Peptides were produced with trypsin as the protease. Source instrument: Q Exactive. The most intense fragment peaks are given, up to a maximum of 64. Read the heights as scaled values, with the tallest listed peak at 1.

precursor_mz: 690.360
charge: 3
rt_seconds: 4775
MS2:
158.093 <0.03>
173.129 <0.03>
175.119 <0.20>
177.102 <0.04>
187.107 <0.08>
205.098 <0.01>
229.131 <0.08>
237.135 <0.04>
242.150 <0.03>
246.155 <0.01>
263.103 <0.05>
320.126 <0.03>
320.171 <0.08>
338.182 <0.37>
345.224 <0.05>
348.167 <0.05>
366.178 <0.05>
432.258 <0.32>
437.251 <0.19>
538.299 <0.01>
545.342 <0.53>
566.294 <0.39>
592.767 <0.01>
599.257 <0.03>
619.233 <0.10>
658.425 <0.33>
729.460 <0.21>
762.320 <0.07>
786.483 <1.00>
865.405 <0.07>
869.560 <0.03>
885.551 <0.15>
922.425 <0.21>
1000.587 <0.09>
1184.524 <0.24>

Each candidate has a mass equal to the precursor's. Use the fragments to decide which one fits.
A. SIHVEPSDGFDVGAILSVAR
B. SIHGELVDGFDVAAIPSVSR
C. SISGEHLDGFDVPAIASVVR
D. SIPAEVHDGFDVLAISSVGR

The answer is A.

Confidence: very strong
Matched peaks: 786.483 is y8 | 545.342 is y5 | 566.294 is b5 | 338.182 is b3 | 658.425 is y6 | 432.258 is y4 | 1184.524 is b11 | 922.425 is b9 | 729.460 is y7 | 175.119 is y1 | 437.251 is b4 | 885.551 is y9 | 619.233 is int. PSDGFD | 1000.587 is y10 | 187.107 is int. SV | 320.171 is b3-H2O | 229.131 is y2-NH3 | 865.405 is b8 | 366.178 is int. HVE | 348.167 is int. HVE-H2O | 263.103 is int. FD | 345.224 is y3 | 177.102 is int. GF-CO | 237.135 is int. HV | 242.150 is int. GAI | 173.129 is a2 | 158.093 is y1-NH3 | 320.126 is int. DGF | 205.098 is int. GF | 592.767 is b11^2+ | 538.299 is a5 | 246.155 is y2